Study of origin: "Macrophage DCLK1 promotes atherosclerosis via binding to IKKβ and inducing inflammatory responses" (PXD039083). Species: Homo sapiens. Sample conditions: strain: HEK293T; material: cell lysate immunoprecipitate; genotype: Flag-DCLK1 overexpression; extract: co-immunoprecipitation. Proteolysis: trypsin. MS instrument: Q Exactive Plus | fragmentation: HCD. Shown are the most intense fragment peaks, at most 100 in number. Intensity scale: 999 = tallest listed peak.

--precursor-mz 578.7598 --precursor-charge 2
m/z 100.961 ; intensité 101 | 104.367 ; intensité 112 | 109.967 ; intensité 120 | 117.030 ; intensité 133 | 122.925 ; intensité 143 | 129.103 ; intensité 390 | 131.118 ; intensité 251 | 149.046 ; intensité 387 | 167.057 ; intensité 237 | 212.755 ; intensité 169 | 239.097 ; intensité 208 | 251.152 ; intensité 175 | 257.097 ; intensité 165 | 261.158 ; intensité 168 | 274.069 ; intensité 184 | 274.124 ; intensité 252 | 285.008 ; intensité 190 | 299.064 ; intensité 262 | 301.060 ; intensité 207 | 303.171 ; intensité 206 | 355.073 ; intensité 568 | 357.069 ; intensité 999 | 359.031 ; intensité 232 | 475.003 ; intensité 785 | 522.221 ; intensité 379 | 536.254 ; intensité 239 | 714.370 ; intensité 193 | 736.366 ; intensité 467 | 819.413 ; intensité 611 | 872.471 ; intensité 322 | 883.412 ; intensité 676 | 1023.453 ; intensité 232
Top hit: LC(cam)M(ox)SLM(ox)QNK - 0.99
Modified residues: carbamidomethylation on C2, oxidation on M3 and oxidation on M6
Precursor mass error: -3.1 ppm
Explained intensity: 33%
Bonds covered: 5 of 8
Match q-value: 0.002
Taxon: Homo sapiens
Measured neutral mass: 1155.505 Da
Assignments: 129.103 = y1-H2O+; 261.158 = y2+; 274.124 = b2+; 522.221 = y8++; 536.254 = y4+; 736.366 = y6+; 819.413 = y7-CH4SO+; 883.412 = y7+